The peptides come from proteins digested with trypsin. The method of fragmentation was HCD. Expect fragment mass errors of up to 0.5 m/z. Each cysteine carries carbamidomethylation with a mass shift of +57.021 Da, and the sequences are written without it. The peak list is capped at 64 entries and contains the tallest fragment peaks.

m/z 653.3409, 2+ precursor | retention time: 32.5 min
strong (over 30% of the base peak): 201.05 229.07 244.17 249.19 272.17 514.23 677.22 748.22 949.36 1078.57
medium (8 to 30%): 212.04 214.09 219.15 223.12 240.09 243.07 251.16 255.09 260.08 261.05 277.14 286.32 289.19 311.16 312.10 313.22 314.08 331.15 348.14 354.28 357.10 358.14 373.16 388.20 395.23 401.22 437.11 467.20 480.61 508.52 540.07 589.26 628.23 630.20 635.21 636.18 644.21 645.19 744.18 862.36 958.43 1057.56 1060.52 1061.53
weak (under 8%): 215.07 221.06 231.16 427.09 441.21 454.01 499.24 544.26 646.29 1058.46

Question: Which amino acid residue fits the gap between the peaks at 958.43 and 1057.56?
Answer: The spacing comes out at 99.13. That corresponds to valine (V), residue mass 99.07.

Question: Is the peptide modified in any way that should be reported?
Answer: Modified: yes (oxidation on M2).

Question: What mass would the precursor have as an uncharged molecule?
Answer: By the relation M = (m/z − 1.00728) × 2, M is 1304.667 Da.

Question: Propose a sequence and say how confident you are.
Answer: TM(+15.99)VDVVEQVAAK (near certain)

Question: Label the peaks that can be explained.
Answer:
* 289.19 = y3
* 388.20 = y4
* 645.19 = y6
* 744.18 = y7
* 958.43 = y9
* 1057.56 = y10
* 249.19 = b2
* 348.14 = b3
* 201.05 = y2-NH3
* 499.24 = y5-NH3
* 628.23 = y6-NH3
* 231.16 = b2-H2O
* 544.26 = b5-H2O
* 221.06 = a2
* 644.21 = p-H2O++
* 646.29 = y6 13C
* 1058.46 = y10 13C